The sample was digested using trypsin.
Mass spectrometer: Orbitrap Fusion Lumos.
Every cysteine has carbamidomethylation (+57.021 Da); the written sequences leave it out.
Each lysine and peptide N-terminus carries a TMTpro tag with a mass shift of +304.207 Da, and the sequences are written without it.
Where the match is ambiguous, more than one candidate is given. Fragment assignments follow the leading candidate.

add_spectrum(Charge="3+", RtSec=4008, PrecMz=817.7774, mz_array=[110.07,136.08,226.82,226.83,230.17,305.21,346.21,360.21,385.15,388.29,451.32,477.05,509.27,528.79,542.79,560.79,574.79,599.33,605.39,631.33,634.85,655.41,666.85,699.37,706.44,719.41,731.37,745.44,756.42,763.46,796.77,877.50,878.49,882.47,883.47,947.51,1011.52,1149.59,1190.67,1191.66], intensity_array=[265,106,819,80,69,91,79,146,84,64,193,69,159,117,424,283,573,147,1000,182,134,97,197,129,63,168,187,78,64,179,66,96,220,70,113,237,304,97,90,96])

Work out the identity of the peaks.
* 110.07 = immonium H
* 136.08 = immonium Y
* 305.21 = tag ion
* 451.32 = y1
* 509.27 = b2
* 574.79 = b7²⁺
* 605.39 = y3
* 631.33 = b8²⁺
* 655.41 = b4-CH4SO
* 666.85 = b9²⁺
* 706.44 = y4
* 719.41 = b4
* 731.37 = b10²⁺
* 763.46 = y5
* 877.50 = y6
* 882.47 = b5
* 947.51 = b6-CH4SO
* 1011.52 = b6
* 1190.67 = y9

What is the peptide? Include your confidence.
GM(+15.99)PLYEHIAELNGTPGK (99%)

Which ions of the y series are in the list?
y1, y3, y4, y5, y6 and y9.

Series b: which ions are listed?
b2, b4, b5, b6, b7, b8, b9 and b10.

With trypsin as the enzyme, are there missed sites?
Zero missed sites.

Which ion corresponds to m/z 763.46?
At m/z 763.46: y5, corresponding to the last 5 residues (GTPGK), charge 1+.